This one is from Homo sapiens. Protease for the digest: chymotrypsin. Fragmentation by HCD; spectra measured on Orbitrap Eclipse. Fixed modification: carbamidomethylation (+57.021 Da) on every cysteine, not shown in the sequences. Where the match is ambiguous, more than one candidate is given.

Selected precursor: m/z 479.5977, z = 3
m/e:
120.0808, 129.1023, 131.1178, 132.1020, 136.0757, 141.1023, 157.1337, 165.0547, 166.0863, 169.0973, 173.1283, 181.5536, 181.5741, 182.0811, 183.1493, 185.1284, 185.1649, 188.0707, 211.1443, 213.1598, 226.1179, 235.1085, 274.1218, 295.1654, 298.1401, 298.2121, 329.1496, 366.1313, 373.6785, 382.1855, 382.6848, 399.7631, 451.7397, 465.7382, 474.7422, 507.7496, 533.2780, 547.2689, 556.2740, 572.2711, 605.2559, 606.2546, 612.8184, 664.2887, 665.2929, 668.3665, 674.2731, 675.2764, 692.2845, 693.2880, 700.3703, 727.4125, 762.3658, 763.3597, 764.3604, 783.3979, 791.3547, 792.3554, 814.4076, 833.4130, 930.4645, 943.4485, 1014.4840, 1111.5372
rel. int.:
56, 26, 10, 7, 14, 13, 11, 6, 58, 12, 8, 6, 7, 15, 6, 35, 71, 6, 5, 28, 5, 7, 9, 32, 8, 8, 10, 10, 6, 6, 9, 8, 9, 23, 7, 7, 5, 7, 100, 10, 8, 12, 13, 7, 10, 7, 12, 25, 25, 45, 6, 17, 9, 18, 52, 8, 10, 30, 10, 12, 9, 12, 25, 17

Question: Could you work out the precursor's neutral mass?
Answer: Taking the proton mass 1.00728 off the m/z and then multiplying by 3 gives 1435.771 Da.

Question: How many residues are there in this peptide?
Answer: 12 residues long.

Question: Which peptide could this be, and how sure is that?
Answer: IVLPAENKKDFY 99%

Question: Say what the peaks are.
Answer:
120.0808,F immonium
136.0757,Y immonium
182.0811,y1
185.1649,a2
213.1598,b2
298.1401,internal-PAE
329.1496,y2
507.7496,y8^2
547.2689,y9-18^2
556.2740,y9^2
572.2711,y4
612.8184,y10^2
700.3703,y5
814.4076,y6
943.4485,y7
1014.4840,y8
1111.5372,y9